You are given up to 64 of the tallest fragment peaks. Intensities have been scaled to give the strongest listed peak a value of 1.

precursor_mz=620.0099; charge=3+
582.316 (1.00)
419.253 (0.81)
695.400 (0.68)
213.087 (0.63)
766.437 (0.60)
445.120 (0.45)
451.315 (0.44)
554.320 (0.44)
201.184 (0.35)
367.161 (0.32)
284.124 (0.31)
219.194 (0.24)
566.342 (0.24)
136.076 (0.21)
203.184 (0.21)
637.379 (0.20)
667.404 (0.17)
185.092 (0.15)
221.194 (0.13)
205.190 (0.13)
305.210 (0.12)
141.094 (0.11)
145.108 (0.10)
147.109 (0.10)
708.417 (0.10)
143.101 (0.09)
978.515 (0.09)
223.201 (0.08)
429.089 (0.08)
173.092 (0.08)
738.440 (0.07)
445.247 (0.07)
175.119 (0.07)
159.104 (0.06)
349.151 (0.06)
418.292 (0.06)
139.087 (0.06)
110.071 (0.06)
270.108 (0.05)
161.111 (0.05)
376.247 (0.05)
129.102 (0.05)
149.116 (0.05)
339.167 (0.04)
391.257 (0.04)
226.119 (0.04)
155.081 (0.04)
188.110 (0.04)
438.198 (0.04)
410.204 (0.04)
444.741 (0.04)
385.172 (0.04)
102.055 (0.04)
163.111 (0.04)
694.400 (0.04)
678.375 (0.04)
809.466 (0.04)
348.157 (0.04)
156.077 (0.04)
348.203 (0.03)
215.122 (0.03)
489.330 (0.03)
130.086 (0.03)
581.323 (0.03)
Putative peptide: (itraq8)-NYLAPDATAADK(itraq8) [0.99]
Modified residues: an iTRAQ 8-plex tag on the N-terminus and an iTRAQ 8-plex tag on K12 | Chemical formula: C68[13C]14H132N20[15N]2O26 | Calculated mass: 1857.0094 Da | Error: -0.8 ppm | Share of listed intensity explained: 65% | Bond coverage: 10 of 11 | Measured neutral mass: 1857.008 Da | Residues whose order the peaks leave open: P5-D6
Matched peaks: {"451.315": "y1", "566.342": "y2", "637.379": "y3", "708.417": "y4", "809.466": "y5", "419.253": "b1", "582.316": "b2", "695.400": "b3", "766.437": "b4", "978.515": "b6", "678.375": "b3-NH3", "391.257": "a1", "554.320": "a2", "667.404": "a3", "738.440": "a4", "155.081": "int AT-H2O", "173.092": "int AT", "185.092": "int PD-CO", "213.087": "int PD", "284.124": "int APD", "385.172": "int PDAT", "445.247": "int YLAP", "136.076": "imm Y", "305.210": "whole tag"}

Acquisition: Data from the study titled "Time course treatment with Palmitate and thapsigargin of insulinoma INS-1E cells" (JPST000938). Material from Rattus rattus was analysed. Experimental condition: material: INS-1E insulinoma cells; strain: INS-1E. Digestion: trypsin. Spectra were acquired by HCD fragmentation; the instrument was LTQ Orbitrap Velos.